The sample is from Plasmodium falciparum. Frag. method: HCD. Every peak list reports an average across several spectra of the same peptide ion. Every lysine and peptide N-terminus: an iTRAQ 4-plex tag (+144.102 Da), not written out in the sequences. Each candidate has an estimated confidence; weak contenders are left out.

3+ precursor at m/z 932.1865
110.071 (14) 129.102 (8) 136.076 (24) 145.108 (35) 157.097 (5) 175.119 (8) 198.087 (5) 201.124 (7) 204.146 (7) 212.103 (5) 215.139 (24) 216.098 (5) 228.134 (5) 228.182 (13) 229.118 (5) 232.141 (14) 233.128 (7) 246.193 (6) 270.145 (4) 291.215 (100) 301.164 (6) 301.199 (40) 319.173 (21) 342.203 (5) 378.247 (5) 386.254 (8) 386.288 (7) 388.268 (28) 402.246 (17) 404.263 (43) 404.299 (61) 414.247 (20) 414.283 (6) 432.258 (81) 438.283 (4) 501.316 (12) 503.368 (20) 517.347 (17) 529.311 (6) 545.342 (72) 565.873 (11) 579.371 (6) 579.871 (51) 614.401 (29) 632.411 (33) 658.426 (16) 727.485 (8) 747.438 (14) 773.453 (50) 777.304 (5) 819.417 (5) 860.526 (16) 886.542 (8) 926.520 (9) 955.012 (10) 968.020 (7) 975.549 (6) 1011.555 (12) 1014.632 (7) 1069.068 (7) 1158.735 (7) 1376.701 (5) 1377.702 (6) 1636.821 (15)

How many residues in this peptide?
Residues: 21.

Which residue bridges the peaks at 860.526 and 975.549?
Here the gap is 115.023, a match for aspartate (D) with its residue mass of 115.027.

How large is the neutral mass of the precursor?
2793.538 Da, found by subtracting 1.00728 from the m/z and multiplying the difference by 3.

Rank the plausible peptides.
SSLIIDIKPYGENTDLDEVLK
P(correct): 0.99

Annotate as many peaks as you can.
  136.076 imm Y
  145.108 cleaved tag
  198.087 internal NT-H2O
  201.124 internal SL
  204.146 a1
  216.098 internal NT
  229.118 internal ID
  232.141 b1
  291.215 y1
  301.164 b2-H2O
  319.173 b2
  342.203 internal IID
  386.288 y2-H2O
  404.263 a3
  404.299 y2
  414.247 b3-H2O
  432.258 b3
  501.316 internal DIK
  503.368 y3
  517.347 a4
  545.342 b4
  579.871 b8^2
  614.401 y4-H2O
  632.411 y4
  658.426 b5
  747.438 y5
  773.453 b6
  860.526 y6
  886.542 b7
  926.520 precursor-NH3^3
  955.012 y14^2
  968.020 b15^2
  975.549 y7
  1011.555 y15^2
  1069.068 y16^2
  1158.735 b8
  1376.701 y11
  1377.702 y11 13C
  1636.821 y13

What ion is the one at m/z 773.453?
Peak at m/z 773.453, assigned b6: the first 6 residues (SSLIID), charge 1+.

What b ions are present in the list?
b1, b2, b3, b4, b5, b6, b7, b8 and b15.

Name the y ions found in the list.
y1, y2, y3, y4, y5, y6, y7, y11, y13, y14, y15 and y16.